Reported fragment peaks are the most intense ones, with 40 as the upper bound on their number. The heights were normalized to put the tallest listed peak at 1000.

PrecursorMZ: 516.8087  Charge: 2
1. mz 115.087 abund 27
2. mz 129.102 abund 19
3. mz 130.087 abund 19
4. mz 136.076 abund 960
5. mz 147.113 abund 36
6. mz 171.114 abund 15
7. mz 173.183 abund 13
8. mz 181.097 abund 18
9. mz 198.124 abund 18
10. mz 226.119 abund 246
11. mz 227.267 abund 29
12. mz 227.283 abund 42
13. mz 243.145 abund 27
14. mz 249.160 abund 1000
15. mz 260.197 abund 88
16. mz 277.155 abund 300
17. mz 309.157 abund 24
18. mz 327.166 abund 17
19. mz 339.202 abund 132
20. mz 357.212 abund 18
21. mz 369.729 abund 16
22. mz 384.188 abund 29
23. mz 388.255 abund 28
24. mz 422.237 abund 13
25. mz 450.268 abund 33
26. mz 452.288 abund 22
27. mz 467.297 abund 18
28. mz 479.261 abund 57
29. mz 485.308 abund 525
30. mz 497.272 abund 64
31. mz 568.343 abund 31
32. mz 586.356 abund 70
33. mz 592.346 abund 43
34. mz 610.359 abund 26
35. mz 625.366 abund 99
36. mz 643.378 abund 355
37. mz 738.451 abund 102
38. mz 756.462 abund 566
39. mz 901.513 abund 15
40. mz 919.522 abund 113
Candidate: LYLGTPQLK
Posterior probability: 99%
Next best: none in contention
Molecular formula: C49H81N11O13; Precursor mass error: +1.3 ppm; Measured neutral mass: 1031.603 Da; Peptide ends: one end was not made by the enzyme; Order taken from the database: none
Fragment ions: {"129.102": "y(1)-H2O", "130.087": "y(1)-NH3", "136.076": "imm Y", "147.113": "y(1)", "171.114": "internal LG", "198.124": "internal PQ-CO", "226.119": "internal PQ", "249.160": "a(2)", "260.197": "y(2)", "277.155": "b(2)", "309.157": "internal TPQ-H2O", "327.166": "internal TPQ", "339.202": "internal PQL", "369.729": "y(7)-H2O 2+", "384.188": "internal GTPQ", "388.255": "y(3)", "467.297": "y(4)-H2O", "485.308": "y(4)", "568.343": "y(5)-H2O", "586.356": "y(5)", "625.366": "y(6)-H2O", "643.378": "y(6)", "738.451": "y(7)-H2O", "756.462": "y(7)", "901.513": "y(8)-H2O", "919.522": "y(8)"}

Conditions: The protein sample was treated with trypsin for digestion. How were the ions fragmented? By HCD.